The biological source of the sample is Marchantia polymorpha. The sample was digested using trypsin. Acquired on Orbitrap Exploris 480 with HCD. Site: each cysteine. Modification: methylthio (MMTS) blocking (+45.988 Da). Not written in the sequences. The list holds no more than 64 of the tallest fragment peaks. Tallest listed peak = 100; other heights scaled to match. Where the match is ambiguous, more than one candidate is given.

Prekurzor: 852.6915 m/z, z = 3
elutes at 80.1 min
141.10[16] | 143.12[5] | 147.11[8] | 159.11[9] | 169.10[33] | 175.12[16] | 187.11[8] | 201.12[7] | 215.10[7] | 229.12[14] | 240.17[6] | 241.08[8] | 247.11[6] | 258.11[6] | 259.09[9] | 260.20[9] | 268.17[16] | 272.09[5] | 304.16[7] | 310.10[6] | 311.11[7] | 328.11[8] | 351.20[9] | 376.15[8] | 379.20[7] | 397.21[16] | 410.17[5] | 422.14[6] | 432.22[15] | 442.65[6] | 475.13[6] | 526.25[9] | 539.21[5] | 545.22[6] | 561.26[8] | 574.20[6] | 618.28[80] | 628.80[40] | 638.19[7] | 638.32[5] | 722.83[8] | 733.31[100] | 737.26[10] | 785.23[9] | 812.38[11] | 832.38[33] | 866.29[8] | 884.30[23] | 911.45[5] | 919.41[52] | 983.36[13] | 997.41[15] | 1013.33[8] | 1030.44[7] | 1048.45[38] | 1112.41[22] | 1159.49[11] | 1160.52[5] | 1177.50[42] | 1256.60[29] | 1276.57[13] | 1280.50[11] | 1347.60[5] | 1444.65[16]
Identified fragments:
175.12	y1+
304.16	y2+
432.22	y3+
561.26	y4+
618.28	y5+
733.31	y6+
832.38	y7+
919.41	y8+
1048.45	y9+
1177.50	y10+
1276.57	y11+
1347.60	y12+
1444.65	y13+
722.83	y13++
215.10	b2+
574.20	b5+
737.26	b6+
884.30	b7+
983.36	b8+
1112.41	b9+
1280.50	b11+
1030.44	y9-H2O+
1159.49	y10-H2O+
866.29	b7-H2O+
187.11	a2+
141.10	int(PA-CO)
169.10	int(PA)
201.12	int(VE-CO)
229.12	int(VE)
241.08	int(EE-H2O)
247.11	int(M(+15.99)V)
258.11	int(EQ)
259.09	int(EE)
268.17	int(PAV)
311.11	int(YM(+15.99))
376.15	int(M(+15.99)VE)
397.21	int(VEPA)
410.17	int(YM(+15.99)V)
475.13	int(DDDE)
526.25	int(PAVEE)
539.21	int(EYM(+15.99)V)
Possible identities: {"VDDDEYM(+15.99)VEPAVEESVN(+0.98)GEQER": 0.99}
Elemental formula: C104H158N26O47S | Calculated mass: 2555.0493 Da | Error: +1.3 ppm | Intensity explained: 77% | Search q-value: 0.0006 | Residues the ladder does not order: V1-D2, D3-E5